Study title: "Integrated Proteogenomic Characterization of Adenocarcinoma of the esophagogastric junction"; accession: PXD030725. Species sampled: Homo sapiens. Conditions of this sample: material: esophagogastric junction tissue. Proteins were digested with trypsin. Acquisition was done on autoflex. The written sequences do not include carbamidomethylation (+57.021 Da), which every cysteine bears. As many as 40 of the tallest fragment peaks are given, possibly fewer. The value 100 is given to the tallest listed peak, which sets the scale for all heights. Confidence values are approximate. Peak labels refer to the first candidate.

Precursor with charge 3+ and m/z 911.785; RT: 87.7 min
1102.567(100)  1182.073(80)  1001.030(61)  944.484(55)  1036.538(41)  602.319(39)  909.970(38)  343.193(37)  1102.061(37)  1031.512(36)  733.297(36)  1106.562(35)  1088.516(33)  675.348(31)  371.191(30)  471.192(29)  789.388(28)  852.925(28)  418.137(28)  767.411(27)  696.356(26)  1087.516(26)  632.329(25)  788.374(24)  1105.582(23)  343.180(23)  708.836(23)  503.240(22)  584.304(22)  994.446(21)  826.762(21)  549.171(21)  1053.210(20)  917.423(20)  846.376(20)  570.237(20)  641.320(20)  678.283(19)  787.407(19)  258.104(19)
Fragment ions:
* 258.10 = b3
* 343.19 = a4
* 371.19 = b4
* 641.32 = y12-H2O++
* 733.30 = b7
* 846.38 = b8
* 917.42 = b9
* 944.48 = y18++
* 1001.03 = y19++
* 1036.54 = y20++
* 1087.52 = y10
* 1088.52 = y10 iso1
* 1102.06 = y21++
* 1182.07 = y22++
Top hit: GEAICMAIALMTTAVISTCDHGIVAK
Estimated probability: 90%
Modifications: only the fixed ones | Elemental formula: C115H197N31O37S4 | Calculated mass: 2732.3370 Da | Intensity explained: 41% | Bonds covered: 8 of 25 | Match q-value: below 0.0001 | Observed mass: 2732.333 Da